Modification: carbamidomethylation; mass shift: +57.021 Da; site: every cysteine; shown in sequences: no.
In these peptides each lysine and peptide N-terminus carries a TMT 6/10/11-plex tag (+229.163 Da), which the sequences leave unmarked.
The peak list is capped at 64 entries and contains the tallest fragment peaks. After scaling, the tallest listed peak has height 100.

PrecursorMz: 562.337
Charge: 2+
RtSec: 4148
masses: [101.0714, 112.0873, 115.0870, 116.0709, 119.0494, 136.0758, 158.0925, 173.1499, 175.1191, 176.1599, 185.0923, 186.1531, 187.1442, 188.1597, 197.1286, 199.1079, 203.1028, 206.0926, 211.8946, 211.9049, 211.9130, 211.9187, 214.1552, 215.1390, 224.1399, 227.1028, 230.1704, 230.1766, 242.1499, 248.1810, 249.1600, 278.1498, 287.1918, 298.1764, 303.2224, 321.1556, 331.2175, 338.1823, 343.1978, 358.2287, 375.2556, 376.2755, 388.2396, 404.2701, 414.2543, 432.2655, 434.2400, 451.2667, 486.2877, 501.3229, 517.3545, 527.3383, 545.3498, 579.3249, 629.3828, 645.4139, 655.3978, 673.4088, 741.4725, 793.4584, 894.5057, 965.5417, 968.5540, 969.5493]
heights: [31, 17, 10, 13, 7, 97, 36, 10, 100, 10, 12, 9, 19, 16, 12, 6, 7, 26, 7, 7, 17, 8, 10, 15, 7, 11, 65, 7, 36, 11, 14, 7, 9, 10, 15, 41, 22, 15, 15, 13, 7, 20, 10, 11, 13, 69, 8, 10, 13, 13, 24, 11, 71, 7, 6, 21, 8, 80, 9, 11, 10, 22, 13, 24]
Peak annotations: 175.1191: y1 +R, 338.1823: y2 +Y, 451.2667: y3 +L, 579.3249: y4 +Q, 793.4584: y6 +TL, 331.2175: b1 +T, 432.2655: b2 +T, 545.3498: b3 +L, 673.4088: b4 +Q, 158.0925: y1-NH3, 321.1556: y2-NH3, 434.2400: y3-NH3, 414.2543: b2-H2O, 527.3383: b3-H2O, 655.3978: b4-H2O, 303.2224: a1, 404.2701: a2, 517.3545: a3, 645.4139: a4, 187.1442: TL-CO internal, 197.1286: TL-H2O internal, 214.1552: LQ-CO internal, 215.1390: TL internal, 242.1499: LQ internal, 343.1978: TLQ internal, 101.0714: imm. Q, 112.0873: imm. R-NH3, 136.0758: imm. Y, 230.1704: intact tag
Best hit: TTLQLYR - very high, 99%
Mods: only the fixed ones | Monoisotopic mass: 1122.6600 Da | Intensity explained: 69% | Cleavages seen: 6 of 6 | Protein: DNA polymerase alpha catalytic subunit (PolA1, P26019) | Measured neutral mass: 1122.659 Da

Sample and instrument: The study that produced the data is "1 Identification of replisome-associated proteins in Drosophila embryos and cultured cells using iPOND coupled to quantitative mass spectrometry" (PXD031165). Sample source (organism): Drosophila melanogaster. Sample details: material: whole embryos; time: 3-5 h after egg laying (post-MZT); extract: iPOND streptavidin pull-down of EdU-labelled nascent chromatin; multiplexed conditions: EdU pulse and thymidine chase replicates. The protease here was trypsin. Peptides were fragmented with HCD.